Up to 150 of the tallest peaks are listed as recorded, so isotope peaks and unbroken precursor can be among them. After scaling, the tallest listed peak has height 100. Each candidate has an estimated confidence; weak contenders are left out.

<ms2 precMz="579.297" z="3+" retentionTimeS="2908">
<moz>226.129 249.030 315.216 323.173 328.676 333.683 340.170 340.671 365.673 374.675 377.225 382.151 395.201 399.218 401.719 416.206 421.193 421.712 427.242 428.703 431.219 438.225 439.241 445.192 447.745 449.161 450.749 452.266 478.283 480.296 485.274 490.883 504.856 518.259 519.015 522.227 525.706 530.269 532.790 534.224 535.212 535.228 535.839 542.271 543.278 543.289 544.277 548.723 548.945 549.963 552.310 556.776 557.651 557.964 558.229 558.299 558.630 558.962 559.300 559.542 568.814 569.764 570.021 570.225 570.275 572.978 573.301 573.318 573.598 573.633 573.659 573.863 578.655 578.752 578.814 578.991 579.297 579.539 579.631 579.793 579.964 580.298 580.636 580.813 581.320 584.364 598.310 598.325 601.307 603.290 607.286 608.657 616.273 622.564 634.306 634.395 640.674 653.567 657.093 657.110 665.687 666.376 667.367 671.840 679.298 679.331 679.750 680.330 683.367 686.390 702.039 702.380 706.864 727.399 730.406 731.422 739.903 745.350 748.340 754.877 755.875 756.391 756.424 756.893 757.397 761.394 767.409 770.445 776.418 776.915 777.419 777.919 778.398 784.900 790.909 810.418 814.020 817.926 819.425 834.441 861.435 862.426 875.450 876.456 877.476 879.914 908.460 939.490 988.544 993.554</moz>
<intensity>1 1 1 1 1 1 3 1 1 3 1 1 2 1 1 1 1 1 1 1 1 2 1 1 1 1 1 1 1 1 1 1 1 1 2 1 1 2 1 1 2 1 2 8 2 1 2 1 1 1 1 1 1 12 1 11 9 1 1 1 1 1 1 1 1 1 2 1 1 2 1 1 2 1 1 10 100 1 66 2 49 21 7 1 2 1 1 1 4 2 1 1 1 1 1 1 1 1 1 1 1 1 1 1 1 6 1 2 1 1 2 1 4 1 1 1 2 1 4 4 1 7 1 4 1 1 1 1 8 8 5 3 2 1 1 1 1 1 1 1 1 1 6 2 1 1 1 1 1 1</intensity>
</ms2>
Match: ARPEFM[+15.9949]LPVHFYGR (confidence 0.75); else another sequence or form (confidence 0.25)
Neutral mass: 1734.869 Da
Interpreted peaks:
m/z 579.297: precursor+++
m/z 579.631: precursor+++ 13C
m/z 579.964: precursor+++ 13C2
m/z 580.298: precursor+++ 13C3
m/z 557.964: precursor-CH4SO+++
m/z 558.299: precursor-CH4SO+++ 13C
m/z 558.630: precursor-CH4SO+++ 13C2
m/z 542.271: y4
m/z 875.450: y7
m/z 679.331: y5
m/z 601.307: b5
m/z 748.340: b6
m/z 754.877: y12++
m/z 340.170: y5++
m/z 374.675: b6++
m/z 573.633: precursor-H2O+++ 13C
m/z 876.456: y7 13C
m/z 438.225: y7++
m/z 395.201: y3
m/z 573.301: precursor-H2O+++
m/z 680.330: y5 13C
m/z 543.278: y4 13C
m/z 530.269: int(RPEF)
m/z 778.398: y6
m/z 993.554: b9-CH4SO
m/z 340.671: y5++ 13C
m/z 861.435: b7
m/z 988.544: y8
m/z 558.962: precursor-CH4SO+++ 13C3
m/z 431.219: b7++
m/z 365.673: b6-H2O++

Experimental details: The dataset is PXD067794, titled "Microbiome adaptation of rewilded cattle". Organism(s): Bos taurus. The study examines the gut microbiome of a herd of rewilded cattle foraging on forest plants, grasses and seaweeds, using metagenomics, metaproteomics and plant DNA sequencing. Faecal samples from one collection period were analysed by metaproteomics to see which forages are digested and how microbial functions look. The enzyme used for digestion was trypsin. Source instrument: timsTOF Pro.